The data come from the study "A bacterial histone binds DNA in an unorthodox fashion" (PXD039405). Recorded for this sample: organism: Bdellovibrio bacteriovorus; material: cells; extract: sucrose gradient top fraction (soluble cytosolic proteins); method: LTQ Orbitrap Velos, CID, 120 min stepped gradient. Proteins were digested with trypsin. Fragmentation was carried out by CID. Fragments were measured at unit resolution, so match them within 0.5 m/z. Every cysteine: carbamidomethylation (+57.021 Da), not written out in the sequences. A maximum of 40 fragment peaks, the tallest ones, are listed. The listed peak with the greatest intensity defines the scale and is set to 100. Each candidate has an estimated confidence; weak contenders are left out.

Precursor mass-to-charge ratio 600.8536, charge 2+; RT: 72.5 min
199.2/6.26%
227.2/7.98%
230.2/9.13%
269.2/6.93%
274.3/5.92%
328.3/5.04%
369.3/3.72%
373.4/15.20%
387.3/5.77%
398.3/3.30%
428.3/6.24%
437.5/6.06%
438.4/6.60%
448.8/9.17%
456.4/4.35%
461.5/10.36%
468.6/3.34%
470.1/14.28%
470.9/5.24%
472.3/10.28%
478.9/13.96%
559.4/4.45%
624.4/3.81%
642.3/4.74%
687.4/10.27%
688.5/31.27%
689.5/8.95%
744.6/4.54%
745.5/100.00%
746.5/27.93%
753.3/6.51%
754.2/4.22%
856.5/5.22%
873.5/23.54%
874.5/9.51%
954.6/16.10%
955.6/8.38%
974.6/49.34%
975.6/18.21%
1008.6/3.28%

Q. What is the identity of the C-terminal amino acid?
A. Arginine [R].

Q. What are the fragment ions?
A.
  274.3 y2 +VR
  472.3 y4 +VV
  559.4 y5 +S
  688.5 y6 +E
  745.5 y7 +G
  873.5 y8 +Q
  437.5 y8++
  974.6 y9 +T
  227.2 b2 +IL
  328.3 b3 +T
  456.4 b4 +Q
  642.3 b6 +GE
  856.5 y8-NH3
  478.9 y9-H2O++
  438.4 b4-H2O
  624.4 b6-H2O
  1008.6 b10-H2O
  199.2 a2
  428.3 a4
  373.4 y3 or y7++
  689.5 y6 isotope
  746.5 y7 isotope
  874.5 y8 isotope
  975.6 y9 isotope

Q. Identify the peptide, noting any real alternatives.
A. ILTQGESVVVR (99%)

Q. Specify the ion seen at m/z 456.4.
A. The peak at m/z 456.4 comes from b4, that is, the first 4 residues (ILTQ), charge 1+.

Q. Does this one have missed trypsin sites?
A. None.

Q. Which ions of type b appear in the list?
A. b2, b3, b4 and b6.

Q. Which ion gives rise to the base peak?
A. Ion y7 is the peak at m/z 745.5: the last 7 residues (GESVVVR), charge 1+.